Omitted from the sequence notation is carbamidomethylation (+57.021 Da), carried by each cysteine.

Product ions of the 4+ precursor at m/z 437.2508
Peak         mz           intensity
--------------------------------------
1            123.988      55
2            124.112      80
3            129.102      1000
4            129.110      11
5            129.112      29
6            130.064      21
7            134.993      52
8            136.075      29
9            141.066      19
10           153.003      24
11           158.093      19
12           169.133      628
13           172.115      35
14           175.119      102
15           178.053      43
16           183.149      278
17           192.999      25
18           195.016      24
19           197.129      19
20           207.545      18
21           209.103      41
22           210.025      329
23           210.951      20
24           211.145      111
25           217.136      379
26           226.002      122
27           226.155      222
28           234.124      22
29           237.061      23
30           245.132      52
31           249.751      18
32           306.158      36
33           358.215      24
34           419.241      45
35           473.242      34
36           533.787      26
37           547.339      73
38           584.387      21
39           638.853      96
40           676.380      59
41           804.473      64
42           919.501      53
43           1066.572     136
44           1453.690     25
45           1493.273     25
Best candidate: IMPKPIFDKEKLMR - 99%
Mass error: +0.5 ppm
Explained intensity: 26%
Bond coverage: 10 of 13
Protein match: Uncharacterized protein (LtaPh_2809900, A0A640KKK0)
Protein positions: 135-148
Species: Leishmania tarentolae
Precursor neutral mass: 1744.974 Da
Annotated peaks: y1 175.12, y2 306.16, y3 419.24, y4 547.34, y5 676.38, y6 804.47, y7 919.50, y8 1066.57, y8++ 533.79, y10++ 638.85, b2 245.13, y1-NH3 158.09, a2 217.14, internal PIFD 473.24, immonium R 129.11

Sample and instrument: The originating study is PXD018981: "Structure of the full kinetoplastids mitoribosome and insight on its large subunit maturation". The study's record names Leishmania tarentolae and Trypanosoma cruzi cruzi. The sample was digested using trypsin. Instrument: Q Exactive; fragmentation: HCD.